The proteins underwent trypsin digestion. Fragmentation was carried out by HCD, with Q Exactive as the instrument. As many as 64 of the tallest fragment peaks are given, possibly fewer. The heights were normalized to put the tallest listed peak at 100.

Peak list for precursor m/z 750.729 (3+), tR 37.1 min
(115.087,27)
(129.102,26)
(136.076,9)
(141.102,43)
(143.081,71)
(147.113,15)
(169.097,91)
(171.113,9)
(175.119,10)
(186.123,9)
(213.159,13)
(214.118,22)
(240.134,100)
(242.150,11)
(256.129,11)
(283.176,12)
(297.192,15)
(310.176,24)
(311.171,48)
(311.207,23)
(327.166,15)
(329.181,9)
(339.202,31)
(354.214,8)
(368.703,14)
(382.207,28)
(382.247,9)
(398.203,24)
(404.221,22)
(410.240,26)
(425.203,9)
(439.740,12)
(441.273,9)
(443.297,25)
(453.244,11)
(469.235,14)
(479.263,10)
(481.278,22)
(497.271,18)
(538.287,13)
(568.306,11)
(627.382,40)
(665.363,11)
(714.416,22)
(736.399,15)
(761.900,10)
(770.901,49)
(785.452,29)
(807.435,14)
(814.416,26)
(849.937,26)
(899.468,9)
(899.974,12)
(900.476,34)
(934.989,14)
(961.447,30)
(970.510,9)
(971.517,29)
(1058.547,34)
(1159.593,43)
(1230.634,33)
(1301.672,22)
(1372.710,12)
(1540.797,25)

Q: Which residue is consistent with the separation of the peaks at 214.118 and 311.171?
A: Between the peaks lies a gap of 97.053, matching proline (P), for which the residue mass is 97.053.

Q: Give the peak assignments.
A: y1+ +K (147.11) | y4+ +PAK (443.30) | y6+ +PS (627.38) | y7+ +S (714.42) | y8+ +A (785.45) | y9+ +D (900.48) | y10+ +A (971.52) | y11+ +S (1058.55) | y12+ +T (1159.59) | y13+ +A (1230.63) | y14+ +A (1301.67) | y15+ +A (1372.71) | y17+ +PA (1540.80) | y17++ (770.90) | y18++ +S (814.42) | y19++ +A (849.94) | y20++ +V (899.47) | y21++ +A (934.99) | y22++ +A (970.51) | b2+ +AA (143.08) | b3+ +A (214.12) | b4+ +P (311.17) | b5+ +A (382.21) | b6+ +A (453.24) | b10+ (807.44) | y1-H2O+ (129.10) | y17-H2O++ (761.90) | a2+ (115.09) | a3+ (186.12) | a4+ (283.18) | a5+ (354.21) | AP-CO internal (141.10) | AP internal (169.10) | AV internal (171.11) | AAP internal (240.13) | AAV internal (242.15) | ASP internal (256.13) | PAK internal (297.19) | ASPA internal (327.17) | AVAS internal (329.18) | PAAV internal (339.20) | PAAVA internal (410.24) | PSPAK internal (481.28) | PAAVAS internal (497.27) | y20++ 13C (899.97)

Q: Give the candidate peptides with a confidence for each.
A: AAAPAAVASPAAAATSADASPSPAKK
Confidence in the match: 99%
Lower-ranked matches: none in contention

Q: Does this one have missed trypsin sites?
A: 1 left uncut: after K25.

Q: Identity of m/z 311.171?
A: m/z 311.171 = b4+; the first 4 residues (AAAP), charge 1+.